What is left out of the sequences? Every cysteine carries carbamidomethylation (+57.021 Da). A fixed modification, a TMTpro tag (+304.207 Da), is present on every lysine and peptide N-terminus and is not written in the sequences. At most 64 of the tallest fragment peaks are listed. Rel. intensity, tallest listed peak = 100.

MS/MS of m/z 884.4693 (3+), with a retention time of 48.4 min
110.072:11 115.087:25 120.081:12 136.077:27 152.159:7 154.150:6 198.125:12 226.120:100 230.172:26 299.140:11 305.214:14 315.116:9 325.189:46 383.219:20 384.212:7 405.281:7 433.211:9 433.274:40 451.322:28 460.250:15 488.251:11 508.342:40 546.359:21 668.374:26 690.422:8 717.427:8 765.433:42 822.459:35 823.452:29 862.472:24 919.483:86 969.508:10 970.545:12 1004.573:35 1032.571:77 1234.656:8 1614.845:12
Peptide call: QLGSGDGIPQVYYFGPCGK - very high
Mods: only the fixed ones; Molecular formula: C108[13C]14H185N25[15N]4O34S; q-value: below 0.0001; Protein: Casein kinase I isoform gamma-3 (Csnk1g3, Q8C4X2); Position in protein: 92-110; Species: Mus musculus; Neutral mass: 2650.386 Da
Fragment annotation: PQ internal = 226.120, b7 = 919.483, b8 = 1032.571, PQV internal = 325.189, y4 = 765.433, b1 = 433.274, y2 = 508.342, a8 = 1004.573, y5 = 822.459, y1 = 451.322, imm Y = 136.077, y3 = 668.374, b6 = 862.472, b2 = 546.359, y4(2+) = 383.219, tag ion = 305.214, imm F = 120.081, PQ-CO internal = 198.125, PQVY internal = 488.251, y6 = 969.508, GPC internal = 315.116, b4 = 690.422, a1 = 405.281

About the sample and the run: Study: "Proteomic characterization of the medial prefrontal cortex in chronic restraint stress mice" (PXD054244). The sample was sourced from Mus musculus. Conditions of this sample: material: medial prefrontal cortex. The protein sample was treated with trypsin for digestion. Instrument: Orbitrap Fusion Lumos.